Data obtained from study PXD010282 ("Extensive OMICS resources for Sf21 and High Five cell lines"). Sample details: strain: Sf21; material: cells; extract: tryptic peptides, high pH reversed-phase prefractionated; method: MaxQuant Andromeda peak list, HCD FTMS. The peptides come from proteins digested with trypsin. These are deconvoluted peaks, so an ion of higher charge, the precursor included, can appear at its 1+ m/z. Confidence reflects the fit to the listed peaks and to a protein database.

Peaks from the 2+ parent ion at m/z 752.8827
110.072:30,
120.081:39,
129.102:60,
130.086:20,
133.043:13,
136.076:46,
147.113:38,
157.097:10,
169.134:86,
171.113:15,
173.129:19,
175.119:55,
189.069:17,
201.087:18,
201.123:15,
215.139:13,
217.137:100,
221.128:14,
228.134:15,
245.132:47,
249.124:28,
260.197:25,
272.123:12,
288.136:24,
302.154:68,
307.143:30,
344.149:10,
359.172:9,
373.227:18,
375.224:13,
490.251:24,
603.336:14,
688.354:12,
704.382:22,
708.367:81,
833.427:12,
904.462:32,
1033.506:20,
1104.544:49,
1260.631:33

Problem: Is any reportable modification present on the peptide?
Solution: No modifications to list.

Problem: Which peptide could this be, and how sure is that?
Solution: IMGVAEAETIDDLK 99%

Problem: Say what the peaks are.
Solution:
mz,ion
217.137,a2+
302.154,b3+
129.102,y1-H2O+
1104.544,y10+
245.132,b2+
147.113,y1+
1260.631,y12+
904.462,y8+
260.197,y2+
288.136,internal MGV
490.251,y4+
704.382,y6+
1033.506,y9+
130.086,y1-NH3+
201.087,internal AE
189.069,internal MG
171.113,internal VA
228.134,internal GVA
603.336,y5+
375.224,y3+
215.139,internal TI
272.123,internal AEA
833.427,y7+
157.097,internal GV
359.172,internal MGVA

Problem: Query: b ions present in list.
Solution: b2 and b3.

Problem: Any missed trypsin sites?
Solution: There are none.

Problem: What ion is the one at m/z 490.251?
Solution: The ion observed at m/z 490.251 is y4+. It represents the last 4 residues (DDLK), charge 1+.

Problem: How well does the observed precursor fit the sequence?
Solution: Theoretical m/z 752.8818; mass error +1.2 ppm.